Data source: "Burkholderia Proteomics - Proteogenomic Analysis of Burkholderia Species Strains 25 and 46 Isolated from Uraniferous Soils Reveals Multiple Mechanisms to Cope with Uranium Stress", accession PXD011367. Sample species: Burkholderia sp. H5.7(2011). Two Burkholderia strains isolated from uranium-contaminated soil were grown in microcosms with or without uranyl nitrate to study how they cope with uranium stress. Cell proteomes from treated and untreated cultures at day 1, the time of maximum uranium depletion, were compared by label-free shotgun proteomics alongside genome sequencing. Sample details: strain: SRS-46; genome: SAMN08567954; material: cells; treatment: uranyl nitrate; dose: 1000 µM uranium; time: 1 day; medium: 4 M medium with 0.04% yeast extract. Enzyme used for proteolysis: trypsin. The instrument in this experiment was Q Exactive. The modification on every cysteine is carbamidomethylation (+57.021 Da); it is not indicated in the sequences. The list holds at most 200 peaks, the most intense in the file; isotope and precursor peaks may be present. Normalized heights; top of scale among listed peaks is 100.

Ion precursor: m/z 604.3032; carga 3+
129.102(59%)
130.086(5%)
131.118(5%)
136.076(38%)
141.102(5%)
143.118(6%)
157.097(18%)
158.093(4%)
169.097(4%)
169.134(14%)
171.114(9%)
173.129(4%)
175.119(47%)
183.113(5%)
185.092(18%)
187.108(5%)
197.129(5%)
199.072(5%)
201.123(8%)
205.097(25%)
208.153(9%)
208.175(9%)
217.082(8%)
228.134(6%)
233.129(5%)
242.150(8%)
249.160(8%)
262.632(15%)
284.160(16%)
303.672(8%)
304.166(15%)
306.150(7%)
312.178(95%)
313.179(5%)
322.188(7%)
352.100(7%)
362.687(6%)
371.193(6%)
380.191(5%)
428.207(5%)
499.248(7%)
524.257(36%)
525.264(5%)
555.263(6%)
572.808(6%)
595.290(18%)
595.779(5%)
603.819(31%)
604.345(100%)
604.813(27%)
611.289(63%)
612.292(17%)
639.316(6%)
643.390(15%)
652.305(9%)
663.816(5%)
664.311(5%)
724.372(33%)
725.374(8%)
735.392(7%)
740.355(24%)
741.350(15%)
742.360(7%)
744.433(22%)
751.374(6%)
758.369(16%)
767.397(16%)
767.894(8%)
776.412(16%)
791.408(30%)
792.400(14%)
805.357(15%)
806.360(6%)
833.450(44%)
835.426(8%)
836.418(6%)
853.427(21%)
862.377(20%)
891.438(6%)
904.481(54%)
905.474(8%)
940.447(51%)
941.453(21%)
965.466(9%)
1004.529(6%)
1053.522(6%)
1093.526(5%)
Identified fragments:
157.097 a2
158.093 y1-17
169.134 int PV-28
173.129 int IS-28
175.119 y1
183.113 int IS-18
185.092 b2
197.129 int PV
199.072 int SE-18
201.123 int IS
217.082 int SE
262.632 y4^2
284.160 b3
306.150 y5^2
312.178 y2
313.179 y2 M+1
362.687 y6^2
380.191 b4-18
499.248 b5
524.257 y4
525.264 y4 M+1
611.289 y5
612.292 y5 M+1
724.372 y6
725.374 y6 M+1
740.355 b8-18
758.369 b8
940.447 y8
941.453 y8 M+1
1053.522 y9
Assignment: SPVNTSATISEISPDHR, 0.99
Calculated monoisotopic mass: 1809.8857 Da
Mass error: +1.1 ppm
Share of listed intensity explained: 41%
Backbone bonds with an ion: 10 of 16
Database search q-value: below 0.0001
Precursor neutral mass: 1809.888 Da
Order not fixed by the main ion series: S1-P2, N4-T5, S6-T8, S10-E11, P14-D15